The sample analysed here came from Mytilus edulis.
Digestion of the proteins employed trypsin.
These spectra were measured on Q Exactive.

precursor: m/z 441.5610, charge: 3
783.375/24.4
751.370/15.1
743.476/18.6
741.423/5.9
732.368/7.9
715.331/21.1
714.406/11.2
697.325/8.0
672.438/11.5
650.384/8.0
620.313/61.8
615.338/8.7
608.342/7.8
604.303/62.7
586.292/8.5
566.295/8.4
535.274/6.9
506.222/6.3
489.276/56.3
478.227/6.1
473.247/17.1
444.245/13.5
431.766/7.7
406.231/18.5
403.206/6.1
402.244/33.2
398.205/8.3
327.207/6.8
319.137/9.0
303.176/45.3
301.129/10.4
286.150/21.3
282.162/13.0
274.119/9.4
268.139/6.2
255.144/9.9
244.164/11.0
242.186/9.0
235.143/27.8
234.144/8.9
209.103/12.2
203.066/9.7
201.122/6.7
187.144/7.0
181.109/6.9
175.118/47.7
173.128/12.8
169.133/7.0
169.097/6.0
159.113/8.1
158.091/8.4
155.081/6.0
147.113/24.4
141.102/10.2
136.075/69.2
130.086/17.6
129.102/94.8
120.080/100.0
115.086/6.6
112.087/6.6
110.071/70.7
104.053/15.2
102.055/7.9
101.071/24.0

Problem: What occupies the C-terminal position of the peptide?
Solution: Arginine (R).

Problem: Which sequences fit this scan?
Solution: LKSDFQDSVQR
P(correct): 99%

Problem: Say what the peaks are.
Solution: {"Q immonium": 101.071, "R-NH3 immonium": 112.087, "F immonium": 120.080, "y1-NH3": 158.091, "y1": 175.118, "b2": 242.186, "y2-NH3": 286.150, "y2": 303.176, "y3": 402.244, "b4": 444.245, "internal KSDF": 478.227, "y4": 489.276, "y5-H2O": 586.292, "y5": 604.303, "y6-NH3": 715.331, "y6": 732.368}

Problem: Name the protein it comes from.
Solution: STX7 (MEDL_38127, A0A8S3T341), residues 55 to 65.

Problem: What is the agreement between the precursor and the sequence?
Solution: Theoretical m/z = 441.5615, thus error = -1.1 ppm.

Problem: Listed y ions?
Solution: y1, y2, y3, y4, y5 and y6.